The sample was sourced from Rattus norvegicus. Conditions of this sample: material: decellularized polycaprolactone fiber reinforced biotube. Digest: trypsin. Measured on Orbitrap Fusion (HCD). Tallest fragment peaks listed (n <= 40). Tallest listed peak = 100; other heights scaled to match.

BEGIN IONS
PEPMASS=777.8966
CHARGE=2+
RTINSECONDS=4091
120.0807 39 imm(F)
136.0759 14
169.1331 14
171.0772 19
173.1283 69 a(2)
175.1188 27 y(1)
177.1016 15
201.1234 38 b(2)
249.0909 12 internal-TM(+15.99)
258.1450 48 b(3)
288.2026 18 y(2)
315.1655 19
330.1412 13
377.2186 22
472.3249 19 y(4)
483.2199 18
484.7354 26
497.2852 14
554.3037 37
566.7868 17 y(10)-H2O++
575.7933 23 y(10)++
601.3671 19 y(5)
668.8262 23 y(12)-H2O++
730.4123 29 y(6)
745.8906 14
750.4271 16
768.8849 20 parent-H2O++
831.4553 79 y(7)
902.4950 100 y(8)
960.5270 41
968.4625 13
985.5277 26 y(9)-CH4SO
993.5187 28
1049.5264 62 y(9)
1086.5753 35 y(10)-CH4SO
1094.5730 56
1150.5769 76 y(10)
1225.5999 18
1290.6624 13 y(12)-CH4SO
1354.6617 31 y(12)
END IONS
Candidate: SLGFTM(+15.99)ATEEAIIR
Posterior probability: 0.99
Modified residues: oxidation on M6
Precursor mass error: +1.7 ppm
Share of listed intensity explained: 67%
Cleavages seen: 11 of 13
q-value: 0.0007
Source protein: Major vault protein (Mvp, A6I9J8)
Protein positions: 6-19
Taxon: Rattus norvegicus
Measured neutral mass: 1553.779 Da
Stretches of unproven order: S1-L2, A11-I12